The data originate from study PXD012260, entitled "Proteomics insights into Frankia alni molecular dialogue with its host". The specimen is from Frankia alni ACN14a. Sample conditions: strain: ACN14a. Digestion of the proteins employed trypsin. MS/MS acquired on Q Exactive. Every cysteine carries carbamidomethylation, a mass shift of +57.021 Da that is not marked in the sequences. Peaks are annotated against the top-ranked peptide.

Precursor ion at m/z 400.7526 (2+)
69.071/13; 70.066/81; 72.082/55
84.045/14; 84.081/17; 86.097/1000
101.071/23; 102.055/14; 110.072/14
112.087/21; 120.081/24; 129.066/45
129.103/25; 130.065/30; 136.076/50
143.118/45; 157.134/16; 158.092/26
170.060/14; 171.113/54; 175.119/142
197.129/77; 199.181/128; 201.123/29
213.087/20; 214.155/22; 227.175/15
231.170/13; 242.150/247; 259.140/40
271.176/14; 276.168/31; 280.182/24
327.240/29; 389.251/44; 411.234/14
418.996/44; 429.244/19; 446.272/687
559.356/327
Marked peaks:
- 175.119: y1 +R
- 276.168: y2 +T
- 389.251: y3 +L
- 446.272: y4 +G
- 559.356: y5 +I
- 280.182: y5²⁺
- 129.066: b2 +AG
- 242.150: b3 +L
- 158.092: y1-NH3
- 259.140: y2-NH3
- 429.244: y4-NH3
- 271.176: y5-H2O²⁺
- 101.071: a2
- 214.155: a3
- 143.118: internal GL-CO
- 171.113: internal GL
- 199.181: internal LI-CO
- 227.175: internal LI
- 86.097: immonium L/I
- 112.087: immonium R-NH3
Best match: AGLIGLTR [firm, 99%]
Formula: C35H65N11O10
Theoretical neutral mass: 799.4916 Da
Intensity explained: 83%
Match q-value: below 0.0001
Protein match: Dehydrogenase (FRAAL0762, Q0RSM7)
Residues: 227-234
Taxon: Frankia alni
Precursor neutral mass: 799.491 Da
Order taken from the database: A1-G2